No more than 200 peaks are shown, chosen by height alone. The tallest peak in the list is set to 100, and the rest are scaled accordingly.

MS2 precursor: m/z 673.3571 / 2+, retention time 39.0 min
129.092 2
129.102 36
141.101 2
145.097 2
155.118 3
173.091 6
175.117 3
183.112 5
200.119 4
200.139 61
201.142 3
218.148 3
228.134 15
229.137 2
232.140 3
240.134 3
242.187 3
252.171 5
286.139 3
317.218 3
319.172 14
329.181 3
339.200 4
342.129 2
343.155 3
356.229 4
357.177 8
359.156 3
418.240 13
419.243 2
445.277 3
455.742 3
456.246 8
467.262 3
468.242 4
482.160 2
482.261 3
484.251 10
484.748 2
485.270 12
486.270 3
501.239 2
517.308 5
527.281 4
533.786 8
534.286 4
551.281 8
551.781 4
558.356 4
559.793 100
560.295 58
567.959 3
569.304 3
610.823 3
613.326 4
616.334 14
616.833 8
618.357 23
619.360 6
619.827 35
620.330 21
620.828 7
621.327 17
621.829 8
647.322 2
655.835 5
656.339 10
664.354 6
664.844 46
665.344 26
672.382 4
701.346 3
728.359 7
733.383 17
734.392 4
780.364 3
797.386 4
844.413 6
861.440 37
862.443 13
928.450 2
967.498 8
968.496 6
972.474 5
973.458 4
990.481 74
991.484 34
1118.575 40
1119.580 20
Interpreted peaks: y10^2 at 559.793, y9 at 990.481, a2 at 200.139, y10^2 M+1 at 560.295, precursor-17^2 at 664.844, y10 at 1118.575, y8 at 861.440, y9 M+1 at 991.484, precursor-17^2 M+1 at 665.344, y6 at 618.357, y10 M+1 at 1119.580, y7 at 733.383, b2 at 228.134, y3 at 319.172, y11^2 at 616.334, y4 at 418.240, y8 M+1 at 862.443, b4 at 485.270, y11^2 M+1 at 616.833, y10-17^2 at 551.281, b6 at 728.359, y8-17 at 844.413, precursor-18^2 at 664.354, y6 M+1 at 619.360, y9-18 at 972.474, y5 at 517.308, y7 M+1 at 734.392, y10-17^2 M+1 at 551.781, b5 at 613.326, b3-17 at 339.200, b3 at 356.229, b4-17 at 468.242, y9-17 at 973.458, b4-18 at 467.262, internal IK at 242.187, y1 at 175.117, y2 at 232.140, b4 M+1 at 486.270, a2 M+1 at 201.142, y4 M+1 at 419.243, b2 M+1 at 229.137
Likeliest peptide: NIKEQDTVVSGR
Certainty: 0.99
Close rivals: none in contention
PTMs: none
Error: -0.1 ppm
Cleavages seen: 11 of 11
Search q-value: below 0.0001
Taxon: Enterocloster hominis
Stretches of unproven order: none

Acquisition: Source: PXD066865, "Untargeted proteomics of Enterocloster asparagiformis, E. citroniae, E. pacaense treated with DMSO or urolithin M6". Experimental condition: material: cell lysate; treatment: vehicle (DMSO); time: 4 h. The digest was prepared with trypsin. The mass spectrometer used for acquisition was Orbitrap Fusion.